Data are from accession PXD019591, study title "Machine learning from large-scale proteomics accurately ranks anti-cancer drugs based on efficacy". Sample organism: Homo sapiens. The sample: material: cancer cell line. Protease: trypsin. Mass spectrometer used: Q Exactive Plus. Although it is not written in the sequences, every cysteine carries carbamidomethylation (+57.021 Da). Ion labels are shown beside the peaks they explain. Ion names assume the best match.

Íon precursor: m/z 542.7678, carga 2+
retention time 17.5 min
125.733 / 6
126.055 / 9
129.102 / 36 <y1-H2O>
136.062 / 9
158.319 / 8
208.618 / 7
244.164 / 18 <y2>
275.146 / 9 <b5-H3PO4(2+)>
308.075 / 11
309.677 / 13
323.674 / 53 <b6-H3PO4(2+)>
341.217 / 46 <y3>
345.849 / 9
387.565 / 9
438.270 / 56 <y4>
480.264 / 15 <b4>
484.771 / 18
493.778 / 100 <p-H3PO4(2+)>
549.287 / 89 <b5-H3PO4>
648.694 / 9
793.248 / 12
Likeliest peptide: RVSHS[+79.9663]PPPK
Confidence: firm
Molecular formula: C44H74N15O15P
Calculated monoisotopic mass: 1083.5226 Da
Share of listed intensity explained: 78%
Bond coverage: 4 of 8
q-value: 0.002
Protein's organism: Homo sapiens
Residues whose order the peaks leave open: R1-H4, P8-K9